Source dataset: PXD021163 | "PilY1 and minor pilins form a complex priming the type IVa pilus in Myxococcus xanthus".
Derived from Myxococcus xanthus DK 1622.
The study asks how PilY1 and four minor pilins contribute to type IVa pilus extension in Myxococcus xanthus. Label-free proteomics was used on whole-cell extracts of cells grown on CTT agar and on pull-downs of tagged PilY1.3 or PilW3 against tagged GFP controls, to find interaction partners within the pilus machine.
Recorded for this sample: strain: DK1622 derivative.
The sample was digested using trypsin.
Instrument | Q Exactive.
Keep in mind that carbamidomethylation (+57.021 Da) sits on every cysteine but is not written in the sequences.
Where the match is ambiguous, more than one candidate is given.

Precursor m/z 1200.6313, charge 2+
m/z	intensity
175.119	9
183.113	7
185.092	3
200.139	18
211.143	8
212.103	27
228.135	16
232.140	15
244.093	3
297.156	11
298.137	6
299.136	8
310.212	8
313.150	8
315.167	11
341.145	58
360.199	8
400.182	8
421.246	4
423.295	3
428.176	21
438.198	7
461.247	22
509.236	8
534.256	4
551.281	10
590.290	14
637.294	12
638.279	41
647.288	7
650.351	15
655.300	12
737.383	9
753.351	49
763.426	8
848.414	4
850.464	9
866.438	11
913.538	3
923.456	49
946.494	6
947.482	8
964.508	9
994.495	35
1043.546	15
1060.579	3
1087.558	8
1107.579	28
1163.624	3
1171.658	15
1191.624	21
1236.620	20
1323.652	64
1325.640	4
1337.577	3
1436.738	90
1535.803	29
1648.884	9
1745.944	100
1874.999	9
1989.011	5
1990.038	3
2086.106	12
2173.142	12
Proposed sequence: QVSPNEPLVLSELAGIYETQGR
Match probability: 0.90
Competing matches: none close
Modifications: none
Theoretical neutral mass: 2399.2333 Da
Error: +6.2 ppm
Explained intensity: 88%
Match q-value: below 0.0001
Protein match: Tetratricopeptide repeat protein (MXAN_3438, Q1D6T8)
Position in protein: 319-340
Taxon: Myxococcus xanthus
Order not shown by the fragments: Q1-V2
Assignments: y16 (1745.944); y13 (1436.738); y12 (1323.652); internal PNE (341.145); y6 (753.351); y8 (923.456); b6-NH3 (638.279); y9 (994.495); y14 (1535.803); y10 (1107.579); internal PN (212.103); y4 (461.247); parent-H2O^2 (1191.624); internal SPNE (428.176); y11 (1236.620); a2 (200.139); b2 (228.135); y2 (232.140); y19^2 (1043.546); internal PNEPLV (650.351); y5 (590.290); b6-H2O (637.294); b6 (655.300); b3-H2O (297.156); b3 (315.167); y7 (866.438); internal PNEPL (551.281); y1 (175.119); y15 (1648.884); b9 (964.508); y17 (1874.999); b5-NH3 (509.236); y3 (360.199); internal PLV (310.212); internal SPN (299.136); internal PL (211.143); b9-NH3 (947.482); internal PNEP (438.198); b3-NH3 (298.137); b9-H2O (946.494); y18 (1989.011); b8-NH3 (848.414); internal SP (185.092); internal PLVL (423.295); internal NE (244.093)